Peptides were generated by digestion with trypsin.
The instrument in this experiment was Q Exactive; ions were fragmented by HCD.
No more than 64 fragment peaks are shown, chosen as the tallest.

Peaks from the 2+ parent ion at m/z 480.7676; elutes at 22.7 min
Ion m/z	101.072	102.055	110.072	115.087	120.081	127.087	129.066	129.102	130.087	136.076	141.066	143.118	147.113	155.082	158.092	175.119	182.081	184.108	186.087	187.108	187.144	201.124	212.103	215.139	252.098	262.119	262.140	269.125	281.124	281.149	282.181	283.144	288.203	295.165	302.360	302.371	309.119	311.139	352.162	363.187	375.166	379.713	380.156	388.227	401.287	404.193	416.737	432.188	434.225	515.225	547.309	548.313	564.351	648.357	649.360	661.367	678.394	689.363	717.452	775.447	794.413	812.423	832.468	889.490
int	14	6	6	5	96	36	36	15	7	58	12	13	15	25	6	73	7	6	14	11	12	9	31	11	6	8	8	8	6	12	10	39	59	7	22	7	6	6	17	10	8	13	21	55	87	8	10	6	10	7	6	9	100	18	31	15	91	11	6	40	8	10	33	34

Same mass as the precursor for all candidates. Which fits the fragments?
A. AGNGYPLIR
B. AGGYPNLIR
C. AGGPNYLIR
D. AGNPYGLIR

It's C: AGGPNYLIR.

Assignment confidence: confident
Ion assignments:
- 564.35: y4
- 678.39: y5
- 401.29: y3
- 175.12: y1
- 288.20: y2
- 136.08: imm Y
- 388.23: y6++
- 775.45: y6
- 129.07: b2
- 127.09: internal GP-CO
- 889.49: y8
- 832.47: y7
- 212.10: internal PN
- 155.08: internal GP
- 380.16: b5-NH3
- 661.37: y5-NH3
- 186.09: b3
- 101.07: a2
- 379.71: y6-NH3++
- 416.74: y7++
- 269.13: internal GPN
- 375.17: internal PNY
- 432.19: internal GPNY
- 184.11: internal PN-CO
- 158.09: a3
Looks chimeric with: FYTLATDK [z=2] - y1 147.11, y2 262.14, b2 311.14, y3 363.19, y4 434.23, y5 547.31, y6 648.36